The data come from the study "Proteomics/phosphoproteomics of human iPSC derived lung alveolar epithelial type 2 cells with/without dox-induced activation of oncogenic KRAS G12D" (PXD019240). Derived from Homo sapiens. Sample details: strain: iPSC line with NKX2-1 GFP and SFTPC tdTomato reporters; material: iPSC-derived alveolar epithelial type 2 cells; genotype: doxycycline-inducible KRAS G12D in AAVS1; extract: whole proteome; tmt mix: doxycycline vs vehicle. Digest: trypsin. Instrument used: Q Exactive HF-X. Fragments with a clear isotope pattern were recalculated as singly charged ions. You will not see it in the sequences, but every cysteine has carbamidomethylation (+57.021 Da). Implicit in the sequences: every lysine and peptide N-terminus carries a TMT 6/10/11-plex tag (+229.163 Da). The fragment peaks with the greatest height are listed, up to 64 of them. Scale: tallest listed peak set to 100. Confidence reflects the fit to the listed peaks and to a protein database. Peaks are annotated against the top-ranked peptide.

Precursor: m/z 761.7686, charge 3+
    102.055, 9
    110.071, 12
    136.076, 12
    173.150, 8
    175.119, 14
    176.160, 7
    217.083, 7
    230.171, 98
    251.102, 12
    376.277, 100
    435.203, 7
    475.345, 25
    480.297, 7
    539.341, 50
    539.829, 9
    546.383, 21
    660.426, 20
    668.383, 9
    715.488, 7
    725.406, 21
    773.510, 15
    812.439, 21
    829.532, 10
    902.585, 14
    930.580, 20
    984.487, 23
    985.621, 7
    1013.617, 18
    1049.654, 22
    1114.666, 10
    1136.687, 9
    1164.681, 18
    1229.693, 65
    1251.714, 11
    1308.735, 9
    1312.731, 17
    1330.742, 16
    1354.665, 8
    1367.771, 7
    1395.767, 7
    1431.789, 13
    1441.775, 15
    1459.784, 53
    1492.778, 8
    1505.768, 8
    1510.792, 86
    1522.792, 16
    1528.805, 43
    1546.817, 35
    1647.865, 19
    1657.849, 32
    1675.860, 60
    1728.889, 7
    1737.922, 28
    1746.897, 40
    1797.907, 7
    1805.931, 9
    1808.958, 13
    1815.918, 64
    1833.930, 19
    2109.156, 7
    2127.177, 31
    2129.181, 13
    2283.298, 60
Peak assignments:
| m/z | ion |
|---|---|
| 376.277 | y1 |
| 475.345 | y2 |
| 546.383 | y3 |
| 660.426 | y4 |
| 773.510 | y5 |
| 715.488 | b3 |
| 829.532 | b4 |
| 930.580 | b5 |
| 1164.681 | b7 |
| 1251.714 | b8 |
| 1308.735 | b9 |
| 1395.767 | b10 |
| 1510.792 | b11 |
| 812.439 | b12^2+ |
| 1737.922 | b13 |
| 1808.958 | b14 |
| 1492.778 | b11-H2O |
| 902.585 | a5 |
| 1136.687 | a7 |
| 1367.771 | a10 |
| 2283.298 | prec |
| 230.171 | intact tag |
Candidates, best first:
1. GAKNTFSSGSDLNAVK [very high]
Modified residues: only the fixed ones
Elemental formula: C91[13C]12H170N23[15N]3O31
Theoretical neutral mass: 2282.2839 Da
Intensity explained: 41%
Bond coverage: 12 of 15
Source protein: Ethylmalonyl-CoA decarboxylase (ECHDC1, Q9NTX5)
Residues: 106-121
Species: Homo sapiens
Observed mass: 2282.284 Da
Residues whose order the peaks leave open: G1-K3, F6-S7